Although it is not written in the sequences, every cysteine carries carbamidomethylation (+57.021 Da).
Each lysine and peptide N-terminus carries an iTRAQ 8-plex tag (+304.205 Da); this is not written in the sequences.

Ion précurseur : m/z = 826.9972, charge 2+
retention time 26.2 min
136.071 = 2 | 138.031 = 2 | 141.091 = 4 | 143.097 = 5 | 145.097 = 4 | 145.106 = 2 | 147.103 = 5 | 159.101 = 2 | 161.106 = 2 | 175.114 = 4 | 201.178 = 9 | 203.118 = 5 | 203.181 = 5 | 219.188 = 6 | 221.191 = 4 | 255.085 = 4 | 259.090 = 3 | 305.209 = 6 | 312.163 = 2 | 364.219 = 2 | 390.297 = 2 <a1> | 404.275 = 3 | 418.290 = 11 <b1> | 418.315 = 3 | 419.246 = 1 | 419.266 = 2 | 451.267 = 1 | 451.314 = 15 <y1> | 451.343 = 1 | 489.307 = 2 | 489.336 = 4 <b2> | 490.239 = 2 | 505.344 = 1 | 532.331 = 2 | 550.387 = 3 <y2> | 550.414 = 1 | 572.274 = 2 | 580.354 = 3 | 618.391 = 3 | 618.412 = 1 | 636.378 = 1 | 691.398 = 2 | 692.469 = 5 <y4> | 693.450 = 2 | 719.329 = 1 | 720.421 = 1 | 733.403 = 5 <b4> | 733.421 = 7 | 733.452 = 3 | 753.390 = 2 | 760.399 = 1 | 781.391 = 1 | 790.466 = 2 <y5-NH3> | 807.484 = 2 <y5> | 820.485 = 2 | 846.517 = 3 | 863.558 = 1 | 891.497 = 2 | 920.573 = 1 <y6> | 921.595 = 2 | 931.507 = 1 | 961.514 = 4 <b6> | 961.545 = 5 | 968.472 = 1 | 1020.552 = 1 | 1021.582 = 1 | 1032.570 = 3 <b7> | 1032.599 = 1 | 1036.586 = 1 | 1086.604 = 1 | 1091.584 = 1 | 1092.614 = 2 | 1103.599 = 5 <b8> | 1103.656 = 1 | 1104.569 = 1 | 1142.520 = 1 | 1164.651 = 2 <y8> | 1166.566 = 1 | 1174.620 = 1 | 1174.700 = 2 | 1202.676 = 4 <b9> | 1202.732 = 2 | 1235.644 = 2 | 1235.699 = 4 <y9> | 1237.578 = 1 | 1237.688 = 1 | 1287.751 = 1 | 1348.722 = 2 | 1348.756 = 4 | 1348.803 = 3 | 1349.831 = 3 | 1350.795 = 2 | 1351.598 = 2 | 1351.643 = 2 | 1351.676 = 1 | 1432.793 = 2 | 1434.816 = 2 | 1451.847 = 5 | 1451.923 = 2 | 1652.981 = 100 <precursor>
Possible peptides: {"LAEDIDAAVK": "99%"}
Modifications: only the fixed ones
Bond coverage: 8 of 9
Taxon: Arachis hypogaea
Order not fixed by the main ion series: E3-D4

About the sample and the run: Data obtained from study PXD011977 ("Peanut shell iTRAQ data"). The sample derives from Arachis hypogaea. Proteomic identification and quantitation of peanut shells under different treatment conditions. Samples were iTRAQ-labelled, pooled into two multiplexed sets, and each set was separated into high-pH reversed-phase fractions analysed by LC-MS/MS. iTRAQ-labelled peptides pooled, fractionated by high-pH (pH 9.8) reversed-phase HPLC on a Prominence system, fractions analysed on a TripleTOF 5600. Recorded for this sample: run type: fraction series; material: shell; extract: high-pH reversed-phase peptide fraction; itraq channels: mixed treatment conditions. The proteins had been digested by trypsin. The mass spectrometer was TripleTOF 5600.